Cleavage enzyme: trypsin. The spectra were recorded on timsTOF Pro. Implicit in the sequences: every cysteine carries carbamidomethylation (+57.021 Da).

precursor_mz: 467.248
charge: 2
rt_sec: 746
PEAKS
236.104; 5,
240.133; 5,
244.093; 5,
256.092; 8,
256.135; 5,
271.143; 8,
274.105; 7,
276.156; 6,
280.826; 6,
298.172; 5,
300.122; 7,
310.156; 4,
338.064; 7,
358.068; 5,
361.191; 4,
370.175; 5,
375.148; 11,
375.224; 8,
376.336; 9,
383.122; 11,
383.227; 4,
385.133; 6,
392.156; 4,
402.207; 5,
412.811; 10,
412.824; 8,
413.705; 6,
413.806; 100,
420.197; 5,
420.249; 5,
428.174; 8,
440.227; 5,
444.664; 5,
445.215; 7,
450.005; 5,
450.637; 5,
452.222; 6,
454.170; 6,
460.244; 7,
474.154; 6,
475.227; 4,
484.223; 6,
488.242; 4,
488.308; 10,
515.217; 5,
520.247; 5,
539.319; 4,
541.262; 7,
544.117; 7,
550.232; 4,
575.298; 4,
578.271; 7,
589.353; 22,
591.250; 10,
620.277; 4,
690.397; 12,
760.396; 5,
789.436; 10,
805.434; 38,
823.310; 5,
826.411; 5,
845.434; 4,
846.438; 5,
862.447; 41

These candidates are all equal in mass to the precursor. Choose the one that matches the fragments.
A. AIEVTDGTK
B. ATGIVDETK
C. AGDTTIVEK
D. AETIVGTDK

The peptide is AGDTTIVEK (C). Matched fragment ions of the b and y series: 1 for A, 1 for B, 8 for C and 1 for D.

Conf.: 0.99
Peak assignments:
244.09 b3
256.09 int(GDT-H2O)
274.11 int(GDT)
276.16 y2
375.15 int(GDTT)
375.22 y3
428.17 b5-H2O
488.31 y4
541.26 b6-H2O
589.35 y5
690.40 y6
805.43 y7
845.43 y8-NH3
862.45 y8